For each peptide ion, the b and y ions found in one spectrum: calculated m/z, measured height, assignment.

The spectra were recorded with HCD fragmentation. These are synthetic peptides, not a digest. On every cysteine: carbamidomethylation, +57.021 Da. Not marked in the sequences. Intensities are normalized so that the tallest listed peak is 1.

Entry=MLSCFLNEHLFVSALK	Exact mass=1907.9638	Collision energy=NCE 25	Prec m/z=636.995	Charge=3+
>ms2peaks
832.927(1.00) "y14^2"
245.132(0.18) "b2"
889.469(0.18) "y15^2"
709.396(0.13) "y12^2"
789.411(0.12) "y13^2"
147.113(0.06) "y1"
635.861(0.05) "y11^2"
260.197(0.03) "y2"
332.164(0.03) "b3"
418.266(0.03) "y4"
579.319(0.03) "y10^2"
664.403(0.03) "y6"
914.546(0.03) "y8"
1157.631(0.03) "y10"
777.487(0.02) "y7"

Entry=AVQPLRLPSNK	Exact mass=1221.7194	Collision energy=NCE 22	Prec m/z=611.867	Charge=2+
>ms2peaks
924.562(1.00) "y8"
526.814(0.85) "y9^2"
299.171(0.60) "b3"
462.785(0.33) "y8^2"
171.113(0.31) "b2"
445.241(0.19) "y4"
778.493(0.19) "b7"
1052.621(0.11) "y9"
147.113(0.09) "y1"
576.348(0.09) "y10^2"
509.308(0.08) "b5"
558.325(0.07) "y5"
665.409(0.07) "b6"
1076.621(0.07) "b10"
261.156(0.06) "y2"
714.426(0.05) "y6"
962.578(0.04) "b9"
827.510(0.02) "y7"
396.224(0.01) "b4"
538.814(0.01) "b10^2"